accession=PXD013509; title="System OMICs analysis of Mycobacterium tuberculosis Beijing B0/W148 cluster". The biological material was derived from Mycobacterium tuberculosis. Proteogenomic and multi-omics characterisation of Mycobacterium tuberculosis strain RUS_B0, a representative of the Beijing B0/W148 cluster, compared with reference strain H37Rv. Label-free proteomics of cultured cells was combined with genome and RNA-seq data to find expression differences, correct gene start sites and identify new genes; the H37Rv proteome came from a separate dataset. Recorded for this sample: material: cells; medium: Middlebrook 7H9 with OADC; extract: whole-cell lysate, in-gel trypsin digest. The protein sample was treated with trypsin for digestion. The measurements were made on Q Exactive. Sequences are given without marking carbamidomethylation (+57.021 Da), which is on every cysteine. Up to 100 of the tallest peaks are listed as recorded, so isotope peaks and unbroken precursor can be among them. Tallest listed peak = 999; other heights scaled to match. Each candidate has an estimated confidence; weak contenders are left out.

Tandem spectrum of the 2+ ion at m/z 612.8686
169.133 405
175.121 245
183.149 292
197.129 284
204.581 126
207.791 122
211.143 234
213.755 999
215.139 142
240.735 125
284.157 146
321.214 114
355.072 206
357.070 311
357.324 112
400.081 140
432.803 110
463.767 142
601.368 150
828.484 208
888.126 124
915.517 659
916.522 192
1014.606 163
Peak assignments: y1 +R at 175.121, y5 at 601.368, y8 +GAV at 828.484, y9 +S at 915.517, y10 +V at 1014.606, b2 +LP at 211.143, a2 at 183.149, y9 13C at 916.522
Ranking: {"LPVSGAVVLVDR": 0.90}
Formula: C55H97N15O16
Mass error: -0.9 ppm
Share of listed intensity explained: 37%
Protein match: Probable lipoprotein aminopeptidase LpqL (lpqL, P96264)